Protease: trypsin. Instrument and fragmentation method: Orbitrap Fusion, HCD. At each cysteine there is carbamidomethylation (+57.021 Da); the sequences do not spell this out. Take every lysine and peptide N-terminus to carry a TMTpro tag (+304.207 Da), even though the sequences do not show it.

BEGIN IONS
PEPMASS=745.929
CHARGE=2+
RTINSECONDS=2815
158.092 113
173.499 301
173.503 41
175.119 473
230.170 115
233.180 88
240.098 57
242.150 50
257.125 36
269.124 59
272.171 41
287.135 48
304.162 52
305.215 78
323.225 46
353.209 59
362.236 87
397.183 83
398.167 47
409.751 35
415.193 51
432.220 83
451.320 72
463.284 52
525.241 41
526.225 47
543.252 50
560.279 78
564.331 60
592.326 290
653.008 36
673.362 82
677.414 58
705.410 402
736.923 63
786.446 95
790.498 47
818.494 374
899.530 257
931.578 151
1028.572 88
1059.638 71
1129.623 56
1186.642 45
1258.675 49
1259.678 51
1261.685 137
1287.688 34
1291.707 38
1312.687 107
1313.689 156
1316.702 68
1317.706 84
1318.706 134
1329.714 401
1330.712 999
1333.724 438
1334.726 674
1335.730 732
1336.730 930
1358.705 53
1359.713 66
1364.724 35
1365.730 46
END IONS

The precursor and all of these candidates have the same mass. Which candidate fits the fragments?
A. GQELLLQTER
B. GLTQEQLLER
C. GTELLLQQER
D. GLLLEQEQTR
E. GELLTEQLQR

C fits best. Compare the matched b and y ions: 4 for A, 4 for B, 16 for C, 3 for D and 5 for E.

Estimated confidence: very strong, 99%
What each peak is: 158.092 (y_1-17), 175.119 (y_1), 287.135 (y_2-17), 304.162 (y_2), 305.215 (whole tag), 362.236 (b_1), 415.193 (y_3-17), 432.220 (y_3), 463.284 (b_2), 543.252 (y_4-17), 560.279 (y_4), 564.331 (a_3), 592.326 (b_3), 673.362 (y_5), 677.414 (a_4), 705.410 (b_4), 736.923 (precursor-18^2), 786.446 (y_6), 790.498 (a_5), 818.494 (b_5), 899.530 (y_7), 931.578 (b_6), 1028.572 (y_8), 1059.638 (b_7), 1129.623 (y_9)